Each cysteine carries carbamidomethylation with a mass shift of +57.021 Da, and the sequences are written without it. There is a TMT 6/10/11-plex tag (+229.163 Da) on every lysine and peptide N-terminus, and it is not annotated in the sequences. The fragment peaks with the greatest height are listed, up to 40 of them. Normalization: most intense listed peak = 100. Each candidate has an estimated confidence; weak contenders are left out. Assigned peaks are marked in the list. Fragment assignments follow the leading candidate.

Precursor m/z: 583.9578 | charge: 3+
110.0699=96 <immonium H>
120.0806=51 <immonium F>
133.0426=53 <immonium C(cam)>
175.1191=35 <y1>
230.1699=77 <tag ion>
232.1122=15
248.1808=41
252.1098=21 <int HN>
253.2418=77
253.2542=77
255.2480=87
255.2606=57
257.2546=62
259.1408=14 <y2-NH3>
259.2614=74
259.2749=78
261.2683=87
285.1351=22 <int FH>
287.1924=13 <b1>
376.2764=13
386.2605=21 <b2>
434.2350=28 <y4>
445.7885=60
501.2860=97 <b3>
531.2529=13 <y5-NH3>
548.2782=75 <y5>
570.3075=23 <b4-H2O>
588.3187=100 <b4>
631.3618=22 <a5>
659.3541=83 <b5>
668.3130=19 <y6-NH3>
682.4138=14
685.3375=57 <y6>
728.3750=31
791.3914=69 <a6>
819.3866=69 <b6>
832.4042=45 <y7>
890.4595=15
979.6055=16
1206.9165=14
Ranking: {"GVDSACVFHNASTR": "very strong"}
Modifications: only the fixed ones | Elemental formula: C70[13C]4H117N22[15N]O24S | Error: +2.8 ppm | Bonds covered: 11 of 13 | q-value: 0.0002 | Protein: Delta-1-pyrroline-5-carboxylate synthase (MGAL_10B091555, A0A8B6DT57) | Taxon: Mytilus galloprovincialis | Residues the ladder does not order: A11-T13

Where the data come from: The biological source of the sample is Mytilus galloprovincialis. Experimental condition: material: oocytes; multiplexed conditions: seawater control, DMSO 1.5 M, ethylene glycol 1.5 M, each cryoprotectant with flash freezing or monitored slow freezing; fraction: 7. Digest: trypsin. Measured on LTQ Orbitrap Elite.